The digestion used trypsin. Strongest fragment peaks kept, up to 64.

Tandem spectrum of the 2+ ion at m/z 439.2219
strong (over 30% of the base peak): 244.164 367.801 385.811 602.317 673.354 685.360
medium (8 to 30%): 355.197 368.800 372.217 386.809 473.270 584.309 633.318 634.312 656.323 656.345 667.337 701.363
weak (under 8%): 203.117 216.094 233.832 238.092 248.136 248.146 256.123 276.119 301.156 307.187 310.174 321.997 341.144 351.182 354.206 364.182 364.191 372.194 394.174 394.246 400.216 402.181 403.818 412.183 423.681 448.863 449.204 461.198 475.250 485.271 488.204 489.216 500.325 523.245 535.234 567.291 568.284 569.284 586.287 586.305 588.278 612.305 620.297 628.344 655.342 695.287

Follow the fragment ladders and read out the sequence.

The precursor sits at m/z 439.2219 with charge 2+, so the neutral mass is 876.429 Da.

The y series goes from the C-terminus, and its starting value is water plus a proton (19.018):
y2 244.164: +225.146 = perhaps K + P (order unknown)
y3 372.217: +128.053 = Q
y4 473.270: +101.053 = T
y5 602.317: +129.047 = E
y6 673.354: +71.037 = A
Mass difference, last y ion to MH+: 204.08 = F with the terminal +57.02

Combined: (cam)-FAETQ(225.146 Da). These steps give only the mass of each gap.

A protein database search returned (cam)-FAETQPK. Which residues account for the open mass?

Gap 225.146 -> PK (225.148)
Total: 876.434 Da calculated, 876.429 Da from the precursor.

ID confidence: 0.90
Assignments:
244.164	y2
248.136	a2
355.197	y3-17
372.217	y3
473.270	y4
584.309	y5-18
602.317	y5
655.342	y6-18
656.323	y6-17
673.354	y6